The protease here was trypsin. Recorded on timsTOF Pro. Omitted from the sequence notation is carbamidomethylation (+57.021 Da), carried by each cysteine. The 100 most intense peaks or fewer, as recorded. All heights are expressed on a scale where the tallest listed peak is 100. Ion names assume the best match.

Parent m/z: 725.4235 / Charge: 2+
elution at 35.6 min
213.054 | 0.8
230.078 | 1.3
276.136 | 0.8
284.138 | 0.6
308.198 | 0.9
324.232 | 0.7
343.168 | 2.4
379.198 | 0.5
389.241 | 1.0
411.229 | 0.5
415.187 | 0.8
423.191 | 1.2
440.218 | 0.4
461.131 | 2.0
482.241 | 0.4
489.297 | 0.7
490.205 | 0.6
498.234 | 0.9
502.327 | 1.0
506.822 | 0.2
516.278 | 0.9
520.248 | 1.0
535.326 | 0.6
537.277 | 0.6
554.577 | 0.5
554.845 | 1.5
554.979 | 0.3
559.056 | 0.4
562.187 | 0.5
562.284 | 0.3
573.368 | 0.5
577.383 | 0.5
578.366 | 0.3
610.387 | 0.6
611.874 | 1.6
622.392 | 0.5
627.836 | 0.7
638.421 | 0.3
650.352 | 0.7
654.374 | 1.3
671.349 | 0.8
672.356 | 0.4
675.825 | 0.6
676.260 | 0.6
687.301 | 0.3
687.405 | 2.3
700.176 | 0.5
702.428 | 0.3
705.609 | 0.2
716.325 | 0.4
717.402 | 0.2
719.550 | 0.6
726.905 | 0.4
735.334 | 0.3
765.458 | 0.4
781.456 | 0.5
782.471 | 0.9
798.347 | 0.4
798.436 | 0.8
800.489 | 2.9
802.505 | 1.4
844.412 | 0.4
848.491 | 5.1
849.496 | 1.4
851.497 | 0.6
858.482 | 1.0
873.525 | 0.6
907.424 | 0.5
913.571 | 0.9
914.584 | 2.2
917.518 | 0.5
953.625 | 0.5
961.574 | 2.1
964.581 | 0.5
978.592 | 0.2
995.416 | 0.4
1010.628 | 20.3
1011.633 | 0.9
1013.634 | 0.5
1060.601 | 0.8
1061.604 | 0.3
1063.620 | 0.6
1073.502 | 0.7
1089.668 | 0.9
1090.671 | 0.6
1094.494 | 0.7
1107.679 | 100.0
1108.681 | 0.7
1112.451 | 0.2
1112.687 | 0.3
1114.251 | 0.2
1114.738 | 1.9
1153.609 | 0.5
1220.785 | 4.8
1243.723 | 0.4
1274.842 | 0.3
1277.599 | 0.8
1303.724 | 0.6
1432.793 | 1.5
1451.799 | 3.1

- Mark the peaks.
  y3+ +EIK	389.24
y4+ +L	502.33
y5+ +A	573.37
y6+ +N	687.41
y7+ +L	800.49
y8+ +I	913.57
y9+ +P	1010.63
y10+ +P	1107.68
b2+ +DN	230.08
b3+ +L	343.17
b4+ +P	440.22
b6+ +PI	650.35
b12+	1303.72
y7-H2O+	782.47
y10-H2O+	1089.67
b2-NH3+	213.05
b4-NH3+	423.19
b5-NH3+	520.25
internal LPP	308.20
internal PIL	324.23
internal PPILN	535.33
internal PILNAL	622.39
y9+ M+1	1011.63
y10-H2O+ M+1	1090.67
y10+ M+1	1108.68

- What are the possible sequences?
  * DNLPPILNALEIK (99%)

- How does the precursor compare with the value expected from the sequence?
  Theoretical m/z = 725.4192, thus error = +5.9 ppm.

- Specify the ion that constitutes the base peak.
  The ion y10+ accounts for m/z 1107.679: the last 10 residues (PPILNALEIK), charge 1+.

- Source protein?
  ATP synthase subunit beta (AM587_10013144, W2GK80), residues 44 to 56; number of other genes with the same peptide: 1.